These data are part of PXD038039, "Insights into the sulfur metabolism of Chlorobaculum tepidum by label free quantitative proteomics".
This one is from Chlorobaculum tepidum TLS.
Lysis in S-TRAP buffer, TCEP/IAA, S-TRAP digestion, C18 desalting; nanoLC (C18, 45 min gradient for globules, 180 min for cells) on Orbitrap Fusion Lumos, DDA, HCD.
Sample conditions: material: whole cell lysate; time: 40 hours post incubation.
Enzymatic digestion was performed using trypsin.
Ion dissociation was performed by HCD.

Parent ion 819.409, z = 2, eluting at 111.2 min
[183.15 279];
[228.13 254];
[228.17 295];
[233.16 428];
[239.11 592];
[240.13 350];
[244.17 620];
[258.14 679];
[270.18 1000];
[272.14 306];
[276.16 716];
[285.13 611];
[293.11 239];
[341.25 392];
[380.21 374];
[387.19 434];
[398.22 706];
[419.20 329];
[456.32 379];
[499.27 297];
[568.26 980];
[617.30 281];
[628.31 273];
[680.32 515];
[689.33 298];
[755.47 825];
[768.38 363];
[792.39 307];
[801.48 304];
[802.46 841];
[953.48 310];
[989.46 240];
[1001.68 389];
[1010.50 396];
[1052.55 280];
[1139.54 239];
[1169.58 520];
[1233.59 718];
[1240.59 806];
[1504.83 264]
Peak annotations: 233.16 is a2; 239.11 is internal HT; 258.14 is y2-18; 276.16 is y2; 285.13 is internal FH; 293.11 is internal YE; 380.21 is b3-18; 387.19 is y3-18; 398.22 is b3; 499.27 is b4; 568.26 is y4; 628.31 is b5; 680.32 is y11-18^2; 689.33 is y11^2; 768.38 is y6; 953.48 is b8-18; 1010.50 is y8; 1139.54 is y9; 1240.59 is y10
Best match: LFHTELETVYEEK
Chance of being right: 0.99
Mods: none; Formula: C75H112N16O25; Matched intensity: 50%; Cleavages seen: 7 of 12; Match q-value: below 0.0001; Protein match: Peptidase, M16 family (CT1548, Q8KC77); Species: Chlorobaculum tepidum; Residues the ladder does not order: L1-F2, L6-E7, T8-V9, Y10-E11, E12-K13